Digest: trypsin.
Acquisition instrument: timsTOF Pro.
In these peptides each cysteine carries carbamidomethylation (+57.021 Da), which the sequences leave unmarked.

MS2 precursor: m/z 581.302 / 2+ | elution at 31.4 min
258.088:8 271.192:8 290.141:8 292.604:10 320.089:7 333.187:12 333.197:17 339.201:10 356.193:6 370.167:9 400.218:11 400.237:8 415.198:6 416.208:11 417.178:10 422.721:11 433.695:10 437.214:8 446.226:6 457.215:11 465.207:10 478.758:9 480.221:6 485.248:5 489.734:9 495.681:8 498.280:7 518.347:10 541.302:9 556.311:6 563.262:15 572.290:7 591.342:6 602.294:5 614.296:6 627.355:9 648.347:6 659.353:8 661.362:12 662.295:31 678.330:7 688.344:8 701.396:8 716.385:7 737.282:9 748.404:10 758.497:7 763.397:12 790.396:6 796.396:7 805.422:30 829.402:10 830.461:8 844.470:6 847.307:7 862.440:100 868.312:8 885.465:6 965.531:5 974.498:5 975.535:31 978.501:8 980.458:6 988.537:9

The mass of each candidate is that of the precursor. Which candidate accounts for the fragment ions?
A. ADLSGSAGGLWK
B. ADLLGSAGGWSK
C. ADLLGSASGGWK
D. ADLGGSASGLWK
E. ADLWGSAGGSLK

D (ADLGGSASGLWK). Totals of matched b and y ions: 4 for A, 2 for B, 4 for C, 7 for D and 2 for E.

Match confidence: confident, 99%
Fragment assignments: y9 = 862.440, y10 = 975.535, y8 = 805.422, y2 = 333.197, y6 = 661.362, y9-H2O^2 = 422.721, b10 = 829.402, y7 = 748.404, parent-H2O^2 = 572.290